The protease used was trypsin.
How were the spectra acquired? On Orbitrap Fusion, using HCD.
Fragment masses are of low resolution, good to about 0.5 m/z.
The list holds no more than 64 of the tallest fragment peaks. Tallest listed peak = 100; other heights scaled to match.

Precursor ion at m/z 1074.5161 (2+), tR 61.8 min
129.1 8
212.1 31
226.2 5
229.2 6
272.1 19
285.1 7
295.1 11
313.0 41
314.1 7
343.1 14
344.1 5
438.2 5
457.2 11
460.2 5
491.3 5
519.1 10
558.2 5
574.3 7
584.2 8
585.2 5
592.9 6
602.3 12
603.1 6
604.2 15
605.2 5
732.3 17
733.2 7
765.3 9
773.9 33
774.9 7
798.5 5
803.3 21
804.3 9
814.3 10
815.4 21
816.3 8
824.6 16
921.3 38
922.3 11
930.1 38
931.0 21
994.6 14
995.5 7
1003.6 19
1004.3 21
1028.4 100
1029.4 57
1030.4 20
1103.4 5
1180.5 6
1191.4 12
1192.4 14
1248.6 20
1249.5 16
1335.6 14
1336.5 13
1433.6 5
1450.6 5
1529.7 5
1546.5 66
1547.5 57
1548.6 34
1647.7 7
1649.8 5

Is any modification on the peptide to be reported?
None.

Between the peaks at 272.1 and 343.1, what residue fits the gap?
That is a gap of 71.0, so it matches alanine (A) (residue mass 71.0).

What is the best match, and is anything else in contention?
AAFPNTPNSGYPQAQFNAPR
Probability: 0.99

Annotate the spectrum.
y2 at 272.1; y3 at 343.1; y4 at 457.2; a6 at 574.3; b6-18 at 584.2; b6 at 602.3; y5 at 604.2; y5 13C at 605.2; y6 at 732.3; y6 13C at 733.2; y14(2+) at 773.9; y7 at 803.3; y7 13C at 804.3; y15-18(2+) at 815.4; y15(2+) at 824.6; y17(2+) at 930.1; y18-18(2+) at 994.6; y18(2+) at 1003.6; y9 at 1028.4; y9 13C at 1029.4; b11-17 at 1103.4; y10 at 1191.4; y11 at 1248.6; y11 13C at 1249.5; y12 at 1335.6; y12 13C at 1336.5; y14-17 at 1529.7; y14 at 1546.5; y14 13C at 1547.5; y15 at 1647.7

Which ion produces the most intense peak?
m/z 1028.4 is due to y9, that is, the last 9 residues (PQAQFNAPR), charge 1+.

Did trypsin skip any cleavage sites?
Zero.

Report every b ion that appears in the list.
b6.